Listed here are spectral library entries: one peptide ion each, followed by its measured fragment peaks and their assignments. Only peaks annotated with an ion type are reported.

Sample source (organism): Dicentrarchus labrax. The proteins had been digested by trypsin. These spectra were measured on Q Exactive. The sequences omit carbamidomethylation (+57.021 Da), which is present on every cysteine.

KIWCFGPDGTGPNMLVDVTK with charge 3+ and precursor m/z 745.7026
155.081 [3757] int GP
159.092 [4509] imm(W)
201.123 [3013] int VT
212.103 [4834] int PN
213.087 [2524] int PD
248.160 [7441] y(2)
270.108 [3721] int GPD
328.186 [2196] int LVD
343.143 [2115] int PNM
347.117 [3203] int WC
347.228 [4185] y(3)
365.128 [2004] int CFG
428.265 [2812] b(3)
462.255 [7607] y(4)
508.775 [2930] y(9)++
561.324 [8750] y(5)
588.297 [1979] b(4)
670.321 [1991] int PNMLVD
674.407 [10000] y(6)
805.447 [7354] y(7)
919.490 [4558] y(8)
1004.466 [2639] b(8)
1016.544 [7964] y(9)
1073.565 [5063] y(10)
1219.552 [2043] b(11)
Certainty: firm

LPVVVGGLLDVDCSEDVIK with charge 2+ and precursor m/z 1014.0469
147.113 [1749] y(1)
183.149 [3679] a(2)
211.144 [7006] b(2)
296.197 [10000] int PVV
310.212 [5650] b(3)
381.285 [3694] a(4)
395.265 [2072] int PVVV
409.281 [4847] b(4)
508.351 [2765] b(5)
850.392 [3232] y(7)
965.420 [2884] y(8)
1179.521 [2712] y(10)
1292.596 [2722] y(11)
1462.720 [2507] y(13)
1519.732 [6406] y(14)
1618.809 [3191] y(15)
1619.799 [4112] y(15) 13C
1717.871 [3238] y(16)
Certainty: good

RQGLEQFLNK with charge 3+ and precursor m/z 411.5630
86.097 [10000] imm(L/I)
101.071 [1043] imm(Q)
102.055 [4080] imm(E)
120.081 [4309] imm(F)
129.102 [2451] y(1)-H2O
130.086 [809] y(1)-NH3
131.082 [844] y(2)++
147.113 [1197] y(1)
244.129 [705] y(2)-NH3
261.156 [2490] y(2)
285.167 [641] b(2)
314.194 [620] a(3)
342.188 [4341] b(3)
374.240 [1046] y(3)
427.278 [1840] a(4)
455.272 [2935] b(4)
521.308 [1343] y(4)
556.320 [717] a(5)
584.314 [1799] b(5)
632.339 [724] y(5)-NH3
Certainty: firm